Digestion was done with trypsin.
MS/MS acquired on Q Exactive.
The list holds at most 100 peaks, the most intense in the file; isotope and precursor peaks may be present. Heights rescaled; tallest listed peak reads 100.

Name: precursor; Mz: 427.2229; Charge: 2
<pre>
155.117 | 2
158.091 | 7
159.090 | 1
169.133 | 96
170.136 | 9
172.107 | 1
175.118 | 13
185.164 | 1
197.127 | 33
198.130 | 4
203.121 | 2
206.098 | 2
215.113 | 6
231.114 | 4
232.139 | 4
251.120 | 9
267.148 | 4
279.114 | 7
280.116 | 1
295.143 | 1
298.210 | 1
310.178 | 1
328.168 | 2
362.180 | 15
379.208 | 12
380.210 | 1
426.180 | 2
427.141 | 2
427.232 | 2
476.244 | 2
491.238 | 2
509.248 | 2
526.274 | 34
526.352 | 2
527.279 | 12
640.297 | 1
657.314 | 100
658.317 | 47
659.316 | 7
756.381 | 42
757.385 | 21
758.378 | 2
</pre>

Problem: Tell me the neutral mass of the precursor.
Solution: Subtract 1.00728 from the m/z and multiply the result by 2: 852.431 Da.

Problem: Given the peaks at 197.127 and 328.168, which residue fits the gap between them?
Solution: The residue mass of methionine (M) is 131.040, which matches the gap of 131.041.

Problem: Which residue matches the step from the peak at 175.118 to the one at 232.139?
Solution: Gap of 57.021 observed, consistent with residue mass 57.021 for glycine (G).

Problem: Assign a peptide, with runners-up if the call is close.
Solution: PVMFFGR
Probability correct: 99%
Also possible: none in contention

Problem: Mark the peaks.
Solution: y1-NH3 (158.091), a2 (169.133), a2+i (170.136), y1 (175.118), b2 (197.127), b2+i (198.130), int VM-CO (203.121), y2-NH3 (215.113), int VM (231.114), y2 (232.139), int MF-CO (251.120), int FF-CO (267.148), int MF (279.114), int MF+i (280.116), int FF (295.143), b3 (328.168), y3-NH3 (362.180), y3 (379.208), y3+i (380.210), int MFF (426.180), y4-NH3 (509.248), y4 (526.274), y4+i (527.279), y5 (657.314), y5+i (658.317), y5+2i (659.316), y6 (756.381), y6+i (757.385)

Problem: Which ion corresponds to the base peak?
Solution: m/z 657.314 corresponds to y5, i.e. the last 5 residues (MFFGR), charge 1+.